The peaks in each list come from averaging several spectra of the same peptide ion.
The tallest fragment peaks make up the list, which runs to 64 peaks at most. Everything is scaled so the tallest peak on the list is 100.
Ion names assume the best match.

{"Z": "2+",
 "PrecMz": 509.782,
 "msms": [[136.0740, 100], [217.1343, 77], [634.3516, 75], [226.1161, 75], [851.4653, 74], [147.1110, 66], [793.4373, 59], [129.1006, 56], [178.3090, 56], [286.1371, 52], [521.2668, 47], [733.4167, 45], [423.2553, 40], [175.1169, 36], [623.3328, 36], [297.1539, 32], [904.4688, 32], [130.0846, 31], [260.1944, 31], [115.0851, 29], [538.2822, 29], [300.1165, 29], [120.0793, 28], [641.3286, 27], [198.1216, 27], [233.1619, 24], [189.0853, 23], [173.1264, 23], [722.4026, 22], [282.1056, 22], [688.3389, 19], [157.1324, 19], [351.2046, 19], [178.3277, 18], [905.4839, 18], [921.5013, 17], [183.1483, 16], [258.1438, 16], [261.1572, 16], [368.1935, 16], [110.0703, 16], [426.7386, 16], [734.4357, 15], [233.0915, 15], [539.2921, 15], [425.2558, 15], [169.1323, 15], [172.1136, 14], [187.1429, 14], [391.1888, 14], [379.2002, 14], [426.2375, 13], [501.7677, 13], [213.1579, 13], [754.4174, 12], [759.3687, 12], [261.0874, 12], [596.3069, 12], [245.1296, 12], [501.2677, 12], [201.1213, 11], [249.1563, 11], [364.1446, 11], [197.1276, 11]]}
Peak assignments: y_1 +K 147.11; y_2 +I 260.19; y_3 +Y 423.26; y_4 +N[Deamidated] 538.28; y_6 +AL 722.40; y_7 +A 793.44; y_8 +Q 921.50; b_2 +PQ 226.12; b_3 +A 297.15; b_4 +A 368.19; b_6 +LN[Deamidated] 596.31; b_7 +Y 759.37; y_1-H2O 129.10; y_1-NH3 130.08; y_8-NH3 904.47; a_2 198.12; p-NH3++ 501.27; imm. Y 136.07; p-NH3++ M+1 501.77; y_4 M+1 539.29; y_8-NH3 M+1 905.48
Likeliest peptide: PQAALN[Deamidated]YIK, probability 99%
Modified residues: deamidation on N6
Molecular formula: C47H75N11O14
Monoisotopic mass: 1017.5495 Da
Backbone bonds with an ion: 8 of 8
Organism: Escherichia coli
Residues whose order the peaks leave open: none

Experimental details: Sample: Escherichia coli. MS2 fragmentation method: HCD.